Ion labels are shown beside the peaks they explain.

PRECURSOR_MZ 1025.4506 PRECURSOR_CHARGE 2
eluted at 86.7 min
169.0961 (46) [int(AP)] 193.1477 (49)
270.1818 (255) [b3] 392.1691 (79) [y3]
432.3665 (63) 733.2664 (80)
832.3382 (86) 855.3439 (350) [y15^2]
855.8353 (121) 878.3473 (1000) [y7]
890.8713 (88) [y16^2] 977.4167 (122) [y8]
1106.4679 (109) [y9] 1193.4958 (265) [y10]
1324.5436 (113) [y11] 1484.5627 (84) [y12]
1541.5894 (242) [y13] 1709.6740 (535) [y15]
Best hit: LGVAPAGC(+57.02)MSEVPEMEC(+57.02)GR
Match confidence: confident
Molecular formula: C82H136N24O29S4 | Calculated mass: 2048.8788 Da | Share of listed intensity explained: 89% | Bond coverage: 10 of 18 | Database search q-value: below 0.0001 | Organism: Mus musculus | Observed mass: 2048.887 Da | Order not fixed by the main ion series: L1-V3, P5-A6, P13-E16, C17-R19

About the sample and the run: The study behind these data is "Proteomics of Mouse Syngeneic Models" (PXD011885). The sample under study is from Mus musculus. The sample: strain: A20; tumor type: B cell lymphoma; extract: membrane-enriched fraction. Proteolysis was carried out with trypsin. Which instrument and fragmentation? Q Exactive and HCD.